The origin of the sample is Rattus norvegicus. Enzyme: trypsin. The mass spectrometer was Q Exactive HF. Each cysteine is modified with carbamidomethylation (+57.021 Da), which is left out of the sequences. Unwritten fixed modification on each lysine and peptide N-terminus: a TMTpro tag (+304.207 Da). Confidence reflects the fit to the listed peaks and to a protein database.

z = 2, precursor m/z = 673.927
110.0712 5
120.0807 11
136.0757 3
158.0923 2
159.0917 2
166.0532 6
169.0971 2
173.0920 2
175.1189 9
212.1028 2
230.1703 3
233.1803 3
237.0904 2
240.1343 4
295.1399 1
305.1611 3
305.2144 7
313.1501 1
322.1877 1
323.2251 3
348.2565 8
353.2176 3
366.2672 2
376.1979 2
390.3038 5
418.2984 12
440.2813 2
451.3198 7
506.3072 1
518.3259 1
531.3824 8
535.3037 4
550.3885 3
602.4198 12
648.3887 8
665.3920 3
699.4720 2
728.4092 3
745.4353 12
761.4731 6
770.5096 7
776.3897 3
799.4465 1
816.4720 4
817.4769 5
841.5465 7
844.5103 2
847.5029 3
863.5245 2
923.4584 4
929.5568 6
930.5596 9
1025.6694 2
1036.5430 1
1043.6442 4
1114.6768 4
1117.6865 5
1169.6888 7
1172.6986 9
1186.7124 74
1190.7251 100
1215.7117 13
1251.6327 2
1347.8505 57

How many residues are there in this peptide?
10 residues.

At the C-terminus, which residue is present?
Arginine, i.e. R.

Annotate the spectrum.
  175.1189 y1 +R
  322.1877 y2 +F
  506.3072 y4 +LA
  648.3887 y6 +AA
  745.4353 y7 +P
  816.4720 y8 +A
  929.5568 y9 +L
  418.2984 b1 +L
  531.3824 b2 +L
  602.4198 b3 +A
  699.4720 b4 +P
  770.5096 b5 +A
  841.5465 b6 +A
  1025.6694 b8 +LA
  158.0923 y1-NH3
  305.1611 y2-NH3
  376.1979 y3-NH3
  728.4092 y7-NH3
  799.4465 y8-NH3
  390.3038 a1
  240.1343 int APA
  353.2176 int LAPA
  120.0807 F immonium
  305.2144 whole tag

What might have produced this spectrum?
1) LLAPAALAFR: 0.99